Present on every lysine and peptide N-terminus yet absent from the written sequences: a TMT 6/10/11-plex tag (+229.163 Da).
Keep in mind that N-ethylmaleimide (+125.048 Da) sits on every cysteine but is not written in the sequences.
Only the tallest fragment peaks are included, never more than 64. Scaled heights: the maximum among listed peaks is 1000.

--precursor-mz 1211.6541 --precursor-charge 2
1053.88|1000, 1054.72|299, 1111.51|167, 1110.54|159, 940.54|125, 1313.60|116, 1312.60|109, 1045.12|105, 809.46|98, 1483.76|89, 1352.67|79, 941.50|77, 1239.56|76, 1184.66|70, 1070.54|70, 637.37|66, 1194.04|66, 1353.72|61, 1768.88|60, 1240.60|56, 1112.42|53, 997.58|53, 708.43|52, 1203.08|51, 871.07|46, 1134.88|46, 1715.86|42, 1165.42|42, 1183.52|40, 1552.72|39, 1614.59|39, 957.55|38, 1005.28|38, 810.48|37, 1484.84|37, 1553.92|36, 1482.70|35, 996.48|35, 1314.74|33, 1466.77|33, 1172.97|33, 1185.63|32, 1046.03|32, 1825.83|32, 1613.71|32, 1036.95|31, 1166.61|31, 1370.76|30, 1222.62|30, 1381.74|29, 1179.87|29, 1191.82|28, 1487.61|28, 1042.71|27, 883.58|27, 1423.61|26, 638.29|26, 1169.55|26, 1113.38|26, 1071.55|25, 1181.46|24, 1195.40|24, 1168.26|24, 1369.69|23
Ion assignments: 708.43 y5, 809.46 y6 +T, 1110.54 y9 +GIM, 1239.56 y10 +E, 1552.72 y13 +SLL, 957.55 b8, 1070.54 b9 +L, 1183.52 b10 +L, 1312.60 b11 +E, 1369.69 b12 +G, 1482.70 b13 +I, 1613.71 b14 +M, 1222.62 y10-NH3, 1768.88 b16-NH3, 940.54 y7 or b8-NH3, 1053.88 y19^2 or y8, 810.48 y6 iso1, 1071.55 b9 iso1, 1240.60 y10 iso1, 1614.59 b14 iso1
Candidate: SPPSGSQSLLEGIMTASSSK
Est. probability: 0.99
PTMs: only the fixed ones
Chemical formula: C97[13C]8H178N24[15N]2O36S
Calculated mass: 2421.2827 Da
Precursor error: +4.5 ppm
Intensity explained: 48%
Cleavages seen: 9 of 19
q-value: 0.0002
Protein match: 182 kDa tankyrase-1-binding protein (Tnks1bp1, P58871)
Observed mass: 2421.294 Da
Residues the ladder does not order: S1-Q7, A16-K20

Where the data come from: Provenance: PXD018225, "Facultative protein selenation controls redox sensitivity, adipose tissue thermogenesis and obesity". The sample was taken from Mus musculus. Enzymatic digestion was performed using trypsin. Acquired on LTQ Orbitrap Velos with CID. Low-resolution MS/MS; allow 0.5 m/z on fragment masses.